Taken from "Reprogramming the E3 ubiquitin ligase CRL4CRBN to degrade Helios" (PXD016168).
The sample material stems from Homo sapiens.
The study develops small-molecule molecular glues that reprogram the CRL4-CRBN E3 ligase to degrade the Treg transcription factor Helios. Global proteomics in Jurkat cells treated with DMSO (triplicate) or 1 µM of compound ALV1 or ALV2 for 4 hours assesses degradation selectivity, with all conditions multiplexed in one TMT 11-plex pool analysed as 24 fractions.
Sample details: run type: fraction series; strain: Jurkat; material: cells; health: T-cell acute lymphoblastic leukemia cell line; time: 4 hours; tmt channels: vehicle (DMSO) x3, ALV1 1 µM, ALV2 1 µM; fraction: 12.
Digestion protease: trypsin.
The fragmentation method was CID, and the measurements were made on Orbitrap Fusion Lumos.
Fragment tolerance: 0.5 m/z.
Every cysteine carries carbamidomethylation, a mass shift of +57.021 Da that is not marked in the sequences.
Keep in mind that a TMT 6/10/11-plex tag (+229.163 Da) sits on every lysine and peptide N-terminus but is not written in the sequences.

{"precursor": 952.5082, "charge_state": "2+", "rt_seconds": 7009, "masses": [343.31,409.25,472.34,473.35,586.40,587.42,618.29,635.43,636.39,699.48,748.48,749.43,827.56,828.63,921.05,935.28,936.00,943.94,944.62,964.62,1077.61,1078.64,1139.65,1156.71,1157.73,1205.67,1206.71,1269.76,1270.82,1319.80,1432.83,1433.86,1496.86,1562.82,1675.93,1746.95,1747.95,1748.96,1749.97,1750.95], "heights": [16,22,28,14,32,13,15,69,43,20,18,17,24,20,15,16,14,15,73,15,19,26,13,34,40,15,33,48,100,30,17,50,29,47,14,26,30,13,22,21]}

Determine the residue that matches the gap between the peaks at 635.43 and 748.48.
It works out to 113.05, which fits leucine or isoleucine (L/I) (residue mass 113.08).

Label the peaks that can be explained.
- 409.25: y3 +SFR
- 635.43: y5 +PE
- 748.48: y6 +L
- 1077.61: y9 +NSQ
- 1205.67: y10 +Q
- 1432.83: y12 +NL
- 343.31: b1 +L
- 472.34: b2 +E
- 586.40: b3 +N
- 699.48: b4 +L
- 827.56: b5 +Q
- 1156.71: b8 +NSQ
- 1269.76: b9 +L
- 618.29: y5-NH3
- 1139.65: b8-NH3
- 587.42: b3 iso1

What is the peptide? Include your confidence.
- LENLQNSQLPESFR [high]